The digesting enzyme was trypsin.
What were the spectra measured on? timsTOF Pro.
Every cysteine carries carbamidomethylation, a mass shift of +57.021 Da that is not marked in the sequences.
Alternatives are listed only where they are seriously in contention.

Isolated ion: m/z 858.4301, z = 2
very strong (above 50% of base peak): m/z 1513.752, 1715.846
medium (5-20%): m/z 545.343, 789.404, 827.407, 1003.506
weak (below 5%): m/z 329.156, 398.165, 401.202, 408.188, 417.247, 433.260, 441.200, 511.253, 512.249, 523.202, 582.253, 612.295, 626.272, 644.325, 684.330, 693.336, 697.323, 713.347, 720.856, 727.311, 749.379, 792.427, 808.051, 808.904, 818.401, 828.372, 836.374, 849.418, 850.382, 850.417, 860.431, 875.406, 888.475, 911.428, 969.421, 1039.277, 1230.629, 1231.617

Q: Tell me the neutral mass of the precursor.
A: It comes to 1714.846 Da, via (m/z − 1.00728) × 2.

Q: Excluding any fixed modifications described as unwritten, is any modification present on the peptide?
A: No modification to report.

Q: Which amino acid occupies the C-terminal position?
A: Lysine (K).

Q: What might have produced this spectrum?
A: {"TTPEGNIDVEDLREK": "99%"}

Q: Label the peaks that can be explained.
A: y4 (545.343); y6 (789.404); y7 (888.475); y8 (1003.506); y10 (1230.629); y11²⁺ (644.325); y13 (1513.752); b7 (713.347); b8 (828.372); b13²⁺ (720.856); b6-H2O (582.253); parent-H2O²⁺ (849.418); parent (1715.846); internal PEGN (398.165); internal PEGNI (511.253)

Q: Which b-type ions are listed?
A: b7, b8 and b13.

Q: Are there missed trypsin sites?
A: 1, on the C-terminal side of R13.

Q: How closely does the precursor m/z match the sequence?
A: Calculated m/z: 858.4260; error: +4.8 ppm.